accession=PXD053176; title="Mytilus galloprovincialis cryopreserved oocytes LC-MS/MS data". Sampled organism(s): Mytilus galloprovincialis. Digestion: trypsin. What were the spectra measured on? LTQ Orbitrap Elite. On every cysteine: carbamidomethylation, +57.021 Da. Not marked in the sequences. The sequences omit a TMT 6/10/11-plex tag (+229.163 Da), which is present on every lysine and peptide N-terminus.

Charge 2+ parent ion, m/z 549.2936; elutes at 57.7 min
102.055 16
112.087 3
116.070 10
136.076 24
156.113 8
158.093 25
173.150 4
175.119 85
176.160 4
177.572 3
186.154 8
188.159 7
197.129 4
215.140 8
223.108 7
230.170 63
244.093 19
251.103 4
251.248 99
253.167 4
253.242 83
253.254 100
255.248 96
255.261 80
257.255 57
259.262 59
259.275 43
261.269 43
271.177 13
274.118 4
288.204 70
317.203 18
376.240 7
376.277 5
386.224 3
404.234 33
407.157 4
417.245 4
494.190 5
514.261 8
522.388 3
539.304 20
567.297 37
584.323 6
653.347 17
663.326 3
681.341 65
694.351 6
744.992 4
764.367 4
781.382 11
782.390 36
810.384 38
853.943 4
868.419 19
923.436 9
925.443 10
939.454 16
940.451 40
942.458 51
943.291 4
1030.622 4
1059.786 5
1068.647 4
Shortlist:
1. SSYNEIR (confidence 99%)
Formula: C44[13C]4H77N12[15N]O16
Calculated mass: 1096.5716 Da
Error: +1.0 ppm
Matched intensity: 40%
Cleavages seen: 6 of 6
Protein match: Receptor ligand binding region domain-containing protein (MGAL_10B066562, A0A8B6ECP3)
Species: Mytilus galloprovincialis
Peak assignments:
y1: 175.119
y2: 288.204
b4: 681.341
cleaved tag: 230.170
b5: 810.384
b3: 567.297
a5: 782.390
b2: 404.234
y1-NH3: 158.093
imm. Y: 136.076
a3: 539.304
b1: 317.203
a4: 653.347
imm. E: 102.055
y2-NH3: 271.177
y6: 781.382
y4-NH3: 514.261
a2: 376.240
y5: 694.351
internal SYNE: 494.190
y3: 417.245
internal YNE: 407.157
b4-H2O: 663.326
imm. R-NH3: 112.087
b2-H2O: 386.224